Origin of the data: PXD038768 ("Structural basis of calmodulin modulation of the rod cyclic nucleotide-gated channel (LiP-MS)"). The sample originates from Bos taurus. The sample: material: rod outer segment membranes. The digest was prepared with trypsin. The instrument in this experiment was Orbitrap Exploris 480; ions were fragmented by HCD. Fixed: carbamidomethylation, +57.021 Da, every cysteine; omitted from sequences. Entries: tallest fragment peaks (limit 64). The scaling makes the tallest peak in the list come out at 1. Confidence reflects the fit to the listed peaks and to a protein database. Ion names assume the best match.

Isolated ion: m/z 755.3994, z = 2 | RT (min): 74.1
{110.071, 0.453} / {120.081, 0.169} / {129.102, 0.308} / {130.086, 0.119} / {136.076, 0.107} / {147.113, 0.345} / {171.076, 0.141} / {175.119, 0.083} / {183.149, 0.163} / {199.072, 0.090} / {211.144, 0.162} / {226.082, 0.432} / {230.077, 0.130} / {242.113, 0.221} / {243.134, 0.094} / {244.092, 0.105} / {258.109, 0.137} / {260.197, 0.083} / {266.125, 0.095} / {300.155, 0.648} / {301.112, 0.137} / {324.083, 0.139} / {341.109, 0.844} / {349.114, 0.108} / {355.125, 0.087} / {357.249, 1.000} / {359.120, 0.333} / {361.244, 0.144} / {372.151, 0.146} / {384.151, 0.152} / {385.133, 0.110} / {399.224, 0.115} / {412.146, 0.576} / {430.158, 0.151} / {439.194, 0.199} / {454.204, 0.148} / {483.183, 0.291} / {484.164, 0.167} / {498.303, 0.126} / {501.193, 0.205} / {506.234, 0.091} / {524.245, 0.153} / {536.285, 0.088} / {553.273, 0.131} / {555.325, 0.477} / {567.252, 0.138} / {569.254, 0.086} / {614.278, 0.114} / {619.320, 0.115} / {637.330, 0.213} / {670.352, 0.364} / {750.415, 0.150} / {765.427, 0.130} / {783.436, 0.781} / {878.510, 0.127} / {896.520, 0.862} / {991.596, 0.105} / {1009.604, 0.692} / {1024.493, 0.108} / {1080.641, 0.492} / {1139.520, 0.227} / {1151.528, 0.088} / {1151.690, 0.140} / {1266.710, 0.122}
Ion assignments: imm H at 110.071, y1-H2O at 129.102, y1-NH3 at 130.086, y1 at 147.113, b2-H2O at 226.082, internal-ND at 230.077, b2 at 244.092, internal-DAA at 258.109, y2 at 260.197, internal-NDA at 301.112, b3-H2O at 341.109, b3 at 359.120, y3 at 361.244, internal-NDAA at 372.151, internal-IIDG at 399.224, b4-H2O at 412.146, b4 at 430.158, b5-H2O at 483.183, b5-NH3 at 484.164, y4 at 498.303, b5 at 501.193, y5 at 555.325, b6 at 614.278, y6 at 670.352, y7-H2O at 765.427, y7 at 783.436, y8-H2O at 878.510, y8 at 896.520, y9-H2O at 991.596, y9 at 1009.604, y10 at 1080.641, y12 at 1266.710
Matches:
1) ENDAALIIDGHTLK - 99%
PTMs: none
Chemical formula: C65H108N18O23
Mass error: +0.5 ppm
Bonds covered: 12 of 13
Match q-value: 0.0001
From protein: Phospholipid-transporting ATPase IB (ATP8A2, C7EXK4)
Protein's organism: Bos taurus
Order taken from the database: E1-N2